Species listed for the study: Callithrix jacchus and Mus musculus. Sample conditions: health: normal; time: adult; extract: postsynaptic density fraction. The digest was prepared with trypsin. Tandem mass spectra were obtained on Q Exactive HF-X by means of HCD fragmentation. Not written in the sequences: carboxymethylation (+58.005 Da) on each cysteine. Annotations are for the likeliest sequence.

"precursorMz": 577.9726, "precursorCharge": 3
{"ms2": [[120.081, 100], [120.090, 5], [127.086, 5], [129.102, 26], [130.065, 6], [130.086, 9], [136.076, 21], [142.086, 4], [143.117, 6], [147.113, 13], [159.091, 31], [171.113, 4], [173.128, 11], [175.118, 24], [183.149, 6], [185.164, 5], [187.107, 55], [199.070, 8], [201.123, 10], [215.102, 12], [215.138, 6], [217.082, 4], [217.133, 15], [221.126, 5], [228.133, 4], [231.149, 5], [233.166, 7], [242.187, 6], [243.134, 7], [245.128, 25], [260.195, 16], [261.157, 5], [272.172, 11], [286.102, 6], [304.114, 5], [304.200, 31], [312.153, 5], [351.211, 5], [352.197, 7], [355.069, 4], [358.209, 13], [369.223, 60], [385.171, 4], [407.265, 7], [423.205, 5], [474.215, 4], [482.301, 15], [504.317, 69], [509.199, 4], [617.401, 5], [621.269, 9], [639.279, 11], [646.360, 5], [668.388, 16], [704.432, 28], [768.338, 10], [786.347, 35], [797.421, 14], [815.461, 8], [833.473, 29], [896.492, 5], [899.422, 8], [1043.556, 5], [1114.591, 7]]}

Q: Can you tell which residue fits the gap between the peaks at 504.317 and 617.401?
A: Subtraction gives 113.084, which matches the residue mass of leucine or isoleucine (L/I) (113.084).

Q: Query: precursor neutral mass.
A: (m/z − 1.00728) × 3 = 1730.896 Da.

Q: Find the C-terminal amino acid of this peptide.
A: That is lysine (K).

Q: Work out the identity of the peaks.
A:
120.081: Imm-F
129.102: y1-H2O
130.086: y1-NH3
136.076: Imm-Y
147.113: y1
173.128: internal SL-CO
199.070: internal ES-H2O
201.123: internal SL
215.138: internal IE-CO
217.082: internal ES
217.133: internal PF-CO
233.166: internal FI-CO
242.187: y2-H2O
243.134: internal IE
245.128: internal PF
260.195: y2
261.157: internal FI
358.209: internal LPF
407.265: y3
423.205: b3
504.317: y4
617.401: y5
621.269: b5-H2O
639.279: b5
704.432: y6
768.338: b6-H2O
786.347: b6
815.461: y7-H2O
833.473: y7
899.422: b7

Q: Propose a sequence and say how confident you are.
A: KMYESFIESLPFLK (confidence 99%)

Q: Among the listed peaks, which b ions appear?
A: b3, b5, b6 and b7.

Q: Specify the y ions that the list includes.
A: y1, y2, y3, y4, y5, y6 and y7.